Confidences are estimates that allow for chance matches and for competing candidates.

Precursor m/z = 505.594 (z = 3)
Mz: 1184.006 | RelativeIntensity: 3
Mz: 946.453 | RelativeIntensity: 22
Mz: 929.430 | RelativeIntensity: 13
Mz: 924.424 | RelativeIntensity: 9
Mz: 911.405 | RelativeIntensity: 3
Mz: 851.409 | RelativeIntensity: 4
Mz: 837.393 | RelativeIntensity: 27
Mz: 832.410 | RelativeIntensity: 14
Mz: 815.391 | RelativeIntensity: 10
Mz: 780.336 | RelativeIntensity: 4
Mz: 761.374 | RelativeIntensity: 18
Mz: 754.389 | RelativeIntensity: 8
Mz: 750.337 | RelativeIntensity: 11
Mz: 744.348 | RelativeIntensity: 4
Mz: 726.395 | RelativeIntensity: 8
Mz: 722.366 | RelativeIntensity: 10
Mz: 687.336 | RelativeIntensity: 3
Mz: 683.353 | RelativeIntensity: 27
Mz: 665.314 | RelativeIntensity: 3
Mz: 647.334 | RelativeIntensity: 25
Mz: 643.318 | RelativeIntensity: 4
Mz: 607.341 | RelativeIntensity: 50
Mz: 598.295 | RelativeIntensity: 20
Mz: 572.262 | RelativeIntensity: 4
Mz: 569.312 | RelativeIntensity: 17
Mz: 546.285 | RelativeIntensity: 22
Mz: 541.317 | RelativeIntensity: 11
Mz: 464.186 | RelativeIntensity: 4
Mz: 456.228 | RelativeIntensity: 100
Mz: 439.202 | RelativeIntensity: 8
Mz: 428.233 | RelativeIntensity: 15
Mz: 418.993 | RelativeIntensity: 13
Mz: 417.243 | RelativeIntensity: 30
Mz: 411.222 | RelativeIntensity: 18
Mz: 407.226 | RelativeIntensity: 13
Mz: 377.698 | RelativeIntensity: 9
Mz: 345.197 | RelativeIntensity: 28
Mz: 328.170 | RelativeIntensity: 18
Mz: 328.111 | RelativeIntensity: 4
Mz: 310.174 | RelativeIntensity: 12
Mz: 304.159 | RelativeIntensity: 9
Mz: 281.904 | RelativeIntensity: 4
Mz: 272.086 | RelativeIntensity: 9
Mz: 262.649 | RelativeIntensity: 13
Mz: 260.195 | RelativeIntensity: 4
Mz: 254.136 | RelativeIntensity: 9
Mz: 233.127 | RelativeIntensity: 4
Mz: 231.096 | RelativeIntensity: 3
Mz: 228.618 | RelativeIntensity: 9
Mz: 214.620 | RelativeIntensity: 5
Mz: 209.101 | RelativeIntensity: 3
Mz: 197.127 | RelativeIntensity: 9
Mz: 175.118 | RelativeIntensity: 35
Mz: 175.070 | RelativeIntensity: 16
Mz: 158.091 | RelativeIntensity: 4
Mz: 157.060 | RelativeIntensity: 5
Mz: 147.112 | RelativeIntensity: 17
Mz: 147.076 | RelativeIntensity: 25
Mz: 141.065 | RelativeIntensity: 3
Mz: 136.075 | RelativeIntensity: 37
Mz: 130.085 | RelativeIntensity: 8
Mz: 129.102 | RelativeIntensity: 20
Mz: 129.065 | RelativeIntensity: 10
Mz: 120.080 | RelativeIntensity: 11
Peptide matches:
1. RGNQLNANTELER | confident
Mods: none; Monoisotopic mass: 1513.7597 Da; Explained intensity: 49%; Protein match: E3 ubiquitin-protein ligase RSP5 (RSP5, P39940); Location: 269-281; Cleavage: one end was not made by the enzyme
Peak annotations: y1 = 175.118, y2 = 304.159, y3 = 417.243, y4 = 546.285, y5 = 647.334, y6 = 761.374, y7 = 832.410, y8 = 946.453, b3 = 328.170, b4 = 456.228, b4++ = 228.618, b5 = 569.312, b6 = 683.353, b7 = 754.389, b7++ = 377.698, y1-NH3 = 158.091, y6-NH3 = 744.348, y7-NH3 = 815.391, y8-NH3 = 929.430, b4-NH3 = 439.202, b8-NH3 = 851.409, a4 = 428.233, a5 = 541.317, a7 = 726.395, internal-TE = 231.096

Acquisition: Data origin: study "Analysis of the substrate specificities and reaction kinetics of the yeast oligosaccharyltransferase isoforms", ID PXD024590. Sample organism: Saccharomyces cerevisiae. Sample details: strain: BY4742 derivative; material: purified oligosaccharyltransferase complex; genotype: OST3 complex only (ost6 deletion, OST3 overexpression, OST4-1D4 tag); extract: tryptic peptides, EndoH deglycosylated. The digest was prepared with trypsin. The mass spectrometer used was Q Exactive, with HCD as the fragmentation method.